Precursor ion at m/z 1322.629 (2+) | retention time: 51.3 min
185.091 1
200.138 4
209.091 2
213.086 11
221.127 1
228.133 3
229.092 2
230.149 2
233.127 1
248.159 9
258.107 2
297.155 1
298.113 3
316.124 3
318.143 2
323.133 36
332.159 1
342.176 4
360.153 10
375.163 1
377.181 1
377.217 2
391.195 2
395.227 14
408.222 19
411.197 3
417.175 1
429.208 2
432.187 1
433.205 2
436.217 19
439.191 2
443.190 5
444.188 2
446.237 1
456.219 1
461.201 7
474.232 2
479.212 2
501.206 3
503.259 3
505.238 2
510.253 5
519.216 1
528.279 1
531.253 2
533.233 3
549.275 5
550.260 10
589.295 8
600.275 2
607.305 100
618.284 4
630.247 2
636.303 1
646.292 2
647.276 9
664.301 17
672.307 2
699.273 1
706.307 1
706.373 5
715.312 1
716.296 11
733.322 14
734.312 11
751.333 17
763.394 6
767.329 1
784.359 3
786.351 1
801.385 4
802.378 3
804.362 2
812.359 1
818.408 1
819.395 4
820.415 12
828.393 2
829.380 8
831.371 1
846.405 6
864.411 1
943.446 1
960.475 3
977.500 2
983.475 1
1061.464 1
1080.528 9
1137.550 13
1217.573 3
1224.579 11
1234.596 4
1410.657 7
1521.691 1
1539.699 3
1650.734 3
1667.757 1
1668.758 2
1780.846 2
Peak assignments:
y2 +TK 248.159
y3 +F 395.227
y4 +D 510.253
y5 +P 607.305
y6 +V 706.373
y7 +G 763.394
y8 +G 820.415
y9 +Y 983.475
y10 +P 1080.528
y11 +G 1137.550
y12 +S 1224.579
y13 +W 1410.657
y14 +E 1539.699
y15 +Q 1667.757
y16 +L 1780.846
b2 +(pyro)-QP 209.091
b3 +N 323.133
b4 +L 436.217
b5 +N 550.260
b6 +N 664.301
b7 +S 751.333
b8 +L 864.411
b9 +L 977.500
b11 +QE 1234.596
y2-H2O 230.149
y3-H2O 377.217
y5-H2O 589.295
y14-H2O 1521.691
y15-NH3 1650.734
b5-NH3 533.233
b6-H2O 646.292
b6-NH3 647.276
b7-H2O 733.322
b7-NH3 734.312
b8-H2O 846.405
b9-NH3 960.475
b11-NH3 1217.573
a4 408.222
a6 636.303
int PD-CO 185.091
int NL-CO 200.138
int PD 213.086
int NL 228.133
int NN 229.092
int QE 258.107
int NNS-H2O 298.113
int NNS 316.124
int GPY 318.143
int NLN 342.176
int PDF 360.153
int GPYG 375.163
int YGGV 377.181
int LNNS 429.208
int QEW 444.188
int NLNN 456.219
int PDFT 461.201
int PYGGV 474.232
y15 isotope 1668.758
Leading candidate: (pyro)-QPNLNNSLLQEWSGPYGGVPDFTK
Probability correct: 99%
Mods: cyclisation to pyroglutamate on the N-terminus
Elemental formula: C120H174N30O38
Calculated monoisotopic mass: 2643.2605 Da
Bonds covered: 21 of 23
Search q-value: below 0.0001
Protein match: Peptidyl-dipeptidase Dcp (Fjoh_1608, A5FJI3)
Neutral mass: 2643.243 Da
Order not fixed by the main ion series: Q1-P2, T23-K24

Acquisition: Sample organism: Flavobacterium johnsoniae UW101. Conditions of this sample: strain: UW101; material: soluble fraction; extract: SDS-PAGE gel bands, trypsin digest. Proteolysis: trypsin. The peptides were measured on Orbitrap Fusion Lumos.